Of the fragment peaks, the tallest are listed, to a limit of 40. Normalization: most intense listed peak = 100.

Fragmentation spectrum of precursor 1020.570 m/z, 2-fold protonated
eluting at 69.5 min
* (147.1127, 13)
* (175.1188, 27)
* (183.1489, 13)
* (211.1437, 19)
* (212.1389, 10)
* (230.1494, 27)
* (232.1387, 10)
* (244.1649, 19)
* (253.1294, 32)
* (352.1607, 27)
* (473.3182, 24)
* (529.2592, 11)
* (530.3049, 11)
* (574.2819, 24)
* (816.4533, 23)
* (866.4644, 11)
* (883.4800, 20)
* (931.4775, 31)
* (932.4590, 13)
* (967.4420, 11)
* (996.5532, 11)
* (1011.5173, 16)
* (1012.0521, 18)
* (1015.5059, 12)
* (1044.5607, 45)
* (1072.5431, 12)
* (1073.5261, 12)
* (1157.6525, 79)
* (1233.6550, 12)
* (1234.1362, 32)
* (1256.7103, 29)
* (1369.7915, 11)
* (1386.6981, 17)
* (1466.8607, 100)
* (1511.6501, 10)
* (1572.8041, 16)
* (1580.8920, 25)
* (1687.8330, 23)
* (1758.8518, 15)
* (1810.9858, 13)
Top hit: TKTENPLVLIDEVDKIGR
Match confidence: 99%
Modified residues: none; Elemental formula: C89H154N24O30; Explained intensity: 64%; Backbone bonds with an ion: 12 of 17; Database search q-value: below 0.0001; Source protein: Lon protease homolog, mitochondrial (Lonp1, Q924S5); Species: Rattus norvegicus; Order taken from the database: T1-K2, T3-E4, E12-D14, K15-I16
Ions assigned: y1 +R 175.12 | y2 +G 232.14 | y4 +KI 473.32 | y7 +EVD 816.45 | y8 +D 931.48 | y9 +I 1044.56 | y10 +L 1157.65 | y11 +V 1256.71 | y12 +L 1369.79 | y13 +P 1466.86 | y14 +N 1580.89 | y16 +TE 1810.99 | b2 +TK 230.15 | b5 +TEN 574.28 | b8 +PLV 883.48 | b9 +L 996.55 | b2-H2O 212.14 | b8-NH3 866.46 | prec-NH3^2 1012.05 | PL-CO internal 183.15 | PL internal 211.14

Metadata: Taxonomy: Rattus norvegicus. The proteins were cleaved with trypsin. The measurements were made on Q Exactive HF.